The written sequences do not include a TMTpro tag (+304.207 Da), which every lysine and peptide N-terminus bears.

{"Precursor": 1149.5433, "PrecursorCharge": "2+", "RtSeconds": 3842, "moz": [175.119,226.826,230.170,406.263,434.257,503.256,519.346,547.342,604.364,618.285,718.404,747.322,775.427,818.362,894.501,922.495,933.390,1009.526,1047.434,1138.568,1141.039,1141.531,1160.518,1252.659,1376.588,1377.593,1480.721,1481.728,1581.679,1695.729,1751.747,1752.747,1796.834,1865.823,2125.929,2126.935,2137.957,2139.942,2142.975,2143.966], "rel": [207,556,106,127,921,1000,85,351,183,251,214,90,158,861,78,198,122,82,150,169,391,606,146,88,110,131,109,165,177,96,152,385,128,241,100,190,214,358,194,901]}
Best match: EIGNGFSELNDAEDQAER, secure
Theoretical neutral mass: 2297.0732 Da
Matched intensity: 65%
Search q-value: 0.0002
Observed mass: 2297.072 Da
Peaks accounted for: y4 = 503.256, b1 = 434.257, y7 = 818.362, precursor-NH3^2 13C = 1141.531, precursor-NH3^2 = 1141.039, b2 = 547.342, y5 = 618.285, b4 = 718.404, y1 = 175.119, b6 = 922.495, b3 = 604.364, b8 = 1138.568, b11 13C = 1481.728, b5 = 775.427, y16 = 1751.747, y9 = 1047.434, y10 = 1160.518, y12 13C = 1377.593, a1 = 406.263, y8 = 933.390, y12 = 1376.588, b11 = 1480.721, y6 = 747.322, a2 = 519.346, b7 = 1009.526, a6 = 894.501

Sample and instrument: Protease used: trypsin. MS instrument: Orbitrap Fusion Lumos.